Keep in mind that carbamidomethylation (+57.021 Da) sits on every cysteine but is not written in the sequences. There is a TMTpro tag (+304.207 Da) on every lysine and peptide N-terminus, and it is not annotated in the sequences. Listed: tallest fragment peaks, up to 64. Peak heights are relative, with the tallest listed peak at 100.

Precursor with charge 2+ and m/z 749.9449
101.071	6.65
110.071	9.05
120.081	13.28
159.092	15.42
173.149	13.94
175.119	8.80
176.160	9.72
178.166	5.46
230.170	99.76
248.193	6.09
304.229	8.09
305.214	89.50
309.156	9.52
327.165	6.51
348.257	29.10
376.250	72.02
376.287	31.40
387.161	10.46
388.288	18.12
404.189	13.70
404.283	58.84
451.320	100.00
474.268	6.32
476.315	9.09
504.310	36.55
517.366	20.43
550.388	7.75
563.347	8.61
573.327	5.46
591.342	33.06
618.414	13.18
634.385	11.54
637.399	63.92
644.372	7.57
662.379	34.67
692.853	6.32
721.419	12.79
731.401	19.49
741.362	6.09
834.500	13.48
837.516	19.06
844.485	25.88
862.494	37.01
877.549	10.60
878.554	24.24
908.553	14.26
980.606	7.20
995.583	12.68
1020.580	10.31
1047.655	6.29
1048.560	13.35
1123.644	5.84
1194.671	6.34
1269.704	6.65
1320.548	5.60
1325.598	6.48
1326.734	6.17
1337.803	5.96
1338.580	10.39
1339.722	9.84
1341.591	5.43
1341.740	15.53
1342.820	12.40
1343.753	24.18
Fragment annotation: y1 +K (451.320), y2 +W (637.399), y4 +SL (837.516), y5 +A (908.553), y6 +S (995.583), y7 +Q (1123.644), b1 +A (376.250), b2 +Q (504.310), b3 +S (591.342), b4 +A (662.379), b6 +SL (862.494), b3-H2O (573.327), b4-H2O (644.372), b5-H2O (731.401), b6-H2O (844.485), a1 (348.257), a2 (476.315), a3 (563.347), a4 (634.385), a6 (834.500), Imm-Q (101.071), Imm-W (159.092), intact tag (305.214)
Top hit: AQSASLWK
Estimated confidence: 0.99
Modifications: only the fixed ones
Formula: C56[13C]14H113N13[15N]4O18
Calculated monoisotopic mass: 1497.8801 Da
Share of listed intensity explained: 54%
Bond coverage: 6 of 7
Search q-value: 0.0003
Source protein: Integrator complex subunit 9 (INTS9, Q9NV88)
Location: 150-157
Taxon: Homo sapiens

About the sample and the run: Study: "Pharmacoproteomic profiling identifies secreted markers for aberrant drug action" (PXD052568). The sample is from Homo sapiens. The sample: strain: HepaRG. The proteins had been digested by trypsin.